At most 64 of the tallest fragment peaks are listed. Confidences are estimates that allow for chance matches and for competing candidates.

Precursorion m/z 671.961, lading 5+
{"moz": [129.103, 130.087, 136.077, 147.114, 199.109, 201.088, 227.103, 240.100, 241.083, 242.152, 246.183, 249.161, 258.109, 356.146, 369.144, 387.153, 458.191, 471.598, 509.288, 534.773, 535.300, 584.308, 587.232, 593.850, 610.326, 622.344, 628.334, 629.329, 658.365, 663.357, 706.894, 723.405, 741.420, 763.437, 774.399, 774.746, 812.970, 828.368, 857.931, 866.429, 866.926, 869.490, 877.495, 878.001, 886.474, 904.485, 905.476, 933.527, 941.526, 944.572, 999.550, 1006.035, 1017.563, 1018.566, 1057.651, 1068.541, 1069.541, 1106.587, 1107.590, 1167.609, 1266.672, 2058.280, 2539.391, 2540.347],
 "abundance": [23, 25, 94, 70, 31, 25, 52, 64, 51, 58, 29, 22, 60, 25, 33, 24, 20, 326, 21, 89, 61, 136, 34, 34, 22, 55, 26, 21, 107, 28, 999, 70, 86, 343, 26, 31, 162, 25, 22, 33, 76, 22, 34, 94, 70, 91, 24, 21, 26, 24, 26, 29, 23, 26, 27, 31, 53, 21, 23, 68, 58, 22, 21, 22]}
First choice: EKLQEIYLQAEEQEVLPEELSNRLEVVK (near certain, 99%)
PTMs: none
Elemental formula: C148H243N37O51
Monoisotopic mass: 3354.7559 Da
Matched intensity: 74%
Backbone bonds with an ion: 16 of 27
Organism: Homo sapiens
Measured neutral mass: 3354.769 Da
Peak annotations: 129.103 y1-H2O, 130.087 y1-NH3, 136.077 immonium Y, 147.114 y1, 199.109 internal-PE-CO, 201.088 internal-AE, 227.103 internal-PE, 240.100 internal-QE-H2O, 242.152 internal-LQ, 246.183 y2, 258.109 internal-QE, 356.146 internal-PEE, 369.144 internal-EEQ-H2O, 387.153 internal-EEQ, 458.191 internal-QAEE, 471.598 y12+++, 509.288 b8++, 593.850 y10++, 610.326 b5-H2O, 628.334 b5, 658.365 y11++, 706.894 y12++, 723.405 b6-H2O, 741.420 b6, 763.437 y13++, 812.970 y14++, 866.429 b14++, 877.495 y15++, 886.474 b7-H2O, 904.485 b7, 941.526 y16++, 944.572 y8, 999.550 b8-H2O, 1006.035 y17++, 1017.563 b8, 1018.566 b8 iso1, 1057.651 y9

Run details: In terms of species, the sample is from Homo sapiens. Enzyme used for proteolysis: trypsin. Method used for fragmentation: HCD.